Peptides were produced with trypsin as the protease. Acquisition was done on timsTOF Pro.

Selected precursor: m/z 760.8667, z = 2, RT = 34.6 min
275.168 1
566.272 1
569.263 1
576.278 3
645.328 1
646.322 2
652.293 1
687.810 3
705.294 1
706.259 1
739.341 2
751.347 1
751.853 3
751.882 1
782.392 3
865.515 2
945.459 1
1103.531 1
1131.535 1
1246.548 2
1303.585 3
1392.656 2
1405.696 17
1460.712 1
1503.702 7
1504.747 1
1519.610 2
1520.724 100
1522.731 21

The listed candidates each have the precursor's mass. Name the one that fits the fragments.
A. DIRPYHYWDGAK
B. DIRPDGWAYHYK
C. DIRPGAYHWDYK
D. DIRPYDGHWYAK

A
A count of matched b and y ions gives 13 for A, 2 for B, 2 for C and 5 for D.

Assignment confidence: 99%
Ion assignments:
275.168 → y3
566.272 → b8^2
576.278 → y5
645.328 → b5
652.293 → b10^2
687.810 → b11^2
739.341 → y6
751.853 → prec-18^2
782.392 → b6
945.459 → b7
1103.531 → a8
1131.535 → b8
1246.548 → b9
1303.585 → b10
1405.696 → y11
1520.724 → prec